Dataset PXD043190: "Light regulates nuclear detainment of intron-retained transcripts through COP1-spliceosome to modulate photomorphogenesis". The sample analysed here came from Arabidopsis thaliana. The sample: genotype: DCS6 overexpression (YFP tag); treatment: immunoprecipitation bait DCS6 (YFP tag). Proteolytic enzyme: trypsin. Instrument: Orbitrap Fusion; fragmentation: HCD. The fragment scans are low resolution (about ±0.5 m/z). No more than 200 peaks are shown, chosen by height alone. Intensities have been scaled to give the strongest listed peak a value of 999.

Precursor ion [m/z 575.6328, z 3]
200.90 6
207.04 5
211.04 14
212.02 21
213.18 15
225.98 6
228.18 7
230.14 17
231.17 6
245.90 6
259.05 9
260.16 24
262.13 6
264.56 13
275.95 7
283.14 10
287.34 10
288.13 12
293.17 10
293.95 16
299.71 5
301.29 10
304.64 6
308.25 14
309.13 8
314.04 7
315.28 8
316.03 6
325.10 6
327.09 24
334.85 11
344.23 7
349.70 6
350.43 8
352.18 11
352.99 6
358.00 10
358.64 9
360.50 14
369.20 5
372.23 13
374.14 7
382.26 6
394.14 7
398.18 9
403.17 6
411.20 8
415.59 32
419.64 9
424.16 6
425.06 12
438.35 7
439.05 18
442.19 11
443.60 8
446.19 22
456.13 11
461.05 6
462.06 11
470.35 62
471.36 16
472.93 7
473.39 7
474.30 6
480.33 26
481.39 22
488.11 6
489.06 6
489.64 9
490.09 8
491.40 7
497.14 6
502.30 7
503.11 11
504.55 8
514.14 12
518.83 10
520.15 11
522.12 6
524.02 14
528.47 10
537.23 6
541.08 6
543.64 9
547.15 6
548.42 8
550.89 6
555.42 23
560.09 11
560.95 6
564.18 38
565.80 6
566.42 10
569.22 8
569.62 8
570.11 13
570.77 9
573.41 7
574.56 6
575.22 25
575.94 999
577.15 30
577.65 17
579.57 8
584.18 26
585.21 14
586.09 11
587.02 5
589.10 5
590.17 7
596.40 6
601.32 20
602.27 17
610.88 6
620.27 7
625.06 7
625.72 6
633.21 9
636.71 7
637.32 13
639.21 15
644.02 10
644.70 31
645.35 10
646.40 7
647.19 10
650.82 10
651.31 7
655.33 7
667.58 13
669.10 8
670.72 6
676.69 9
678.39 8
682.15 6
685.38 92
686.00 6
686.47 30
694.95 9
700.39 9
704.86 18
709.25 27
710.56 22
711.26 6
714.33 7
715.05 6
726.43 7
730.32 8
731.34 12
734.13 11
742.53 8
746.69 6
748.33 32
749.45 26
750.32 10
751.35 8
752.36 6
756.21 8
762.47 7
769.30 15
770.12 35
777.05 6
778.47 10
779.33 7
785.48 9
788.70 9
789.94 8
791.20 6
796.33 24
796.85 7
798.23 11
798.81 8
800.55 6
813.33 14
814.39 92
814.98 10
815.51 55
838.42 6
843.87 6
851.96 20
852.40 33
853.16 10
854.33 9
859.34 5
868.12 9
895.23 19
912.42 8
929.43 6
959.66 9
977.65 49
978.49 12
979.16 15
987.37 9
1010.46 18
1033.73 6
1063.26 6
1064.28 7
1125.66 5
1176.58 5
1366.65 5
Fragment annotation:
260.16 y2
470.35 y4
685.38 y6
814.39 y7
977.65 y8
230.14 b2
601.32 b5
301.29 b5^2
730.32 b6-18
731.34 b6-17
471.36 y4 iso1
978.49 y8 iso1
Assignment: TKQDQFYETNPLLK (99%)
Mods: none; Molecular formula: C78H121N19O25; Mass error: -0.9 ppm; Measured neutral mass: 1723.877 Da; Peptide ends: one end was not made by the enzyme